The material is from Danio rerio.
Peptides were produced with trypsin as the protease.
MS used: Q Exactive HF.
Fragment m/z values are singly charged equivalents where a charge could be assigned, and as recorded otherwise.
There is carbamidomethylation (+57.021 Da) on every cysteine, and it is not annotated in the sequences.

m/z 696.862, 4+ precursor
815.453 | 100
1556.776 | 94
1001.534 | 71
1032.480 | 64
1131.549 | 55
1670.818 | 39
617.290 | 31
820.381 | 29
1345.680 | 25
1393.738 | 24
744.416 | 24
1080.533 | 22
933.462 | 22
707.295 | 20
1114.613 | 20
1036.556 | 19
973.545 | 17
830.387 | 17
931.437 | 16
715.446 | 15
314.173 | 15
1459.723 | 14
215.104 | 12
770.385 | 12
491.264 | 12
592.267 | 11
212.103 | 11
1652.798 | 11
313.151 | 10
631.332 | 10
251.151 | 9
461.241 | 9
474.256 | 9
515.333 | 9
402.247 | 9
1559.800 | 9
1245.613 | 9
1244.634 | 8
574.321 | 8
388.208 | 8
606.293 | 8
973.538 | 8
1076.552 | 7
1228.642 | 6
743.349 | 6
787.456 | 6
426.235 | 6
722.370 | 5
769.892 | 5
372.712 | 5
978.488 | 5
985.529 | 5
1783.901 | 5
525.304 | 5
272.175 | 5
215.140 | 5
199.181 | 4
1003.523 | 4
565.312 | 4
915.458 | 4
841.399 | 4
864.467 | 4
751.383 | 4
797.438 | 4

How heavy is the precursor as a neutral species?
That works out to 2783.419 Da: (m/z − 1.00728) × 4.

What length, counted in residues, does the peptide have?
It contains 25 residues.

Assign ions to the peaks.
815.453  b8
1556.776  y14
1001.534  b9
1032.480  y9
1131.549  y10
1670.818  y15
1345.680  y12
744.416  b7
1114.613  b10
830.387  y7
931.437  y8
1459.723  y13
770.385  y14-17^2+
491.264  y4
212.103  int. NP
1652.798  y15-18
313.151  int. PNT
631.332  b6
251.151  b2
1244.634  y11
388.208  b3
606.293  y5
973.538  a9
743.349  y6
787.456  a8
426.235  int. PNTL
769.892  y14-18^2+
372.712  b7^2+
1783.901  y16
525.304  int. PNTLV
215.140  int. TL
797.438  b8-18

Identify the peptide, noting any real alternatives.
1. LHHVSGLAWLNPNTLVTTSHDACIK, 0.99

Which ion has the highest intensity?
m/z 815.453 is due to b8, that is, the first 8 residues (LHHVSGLA), charge 1+.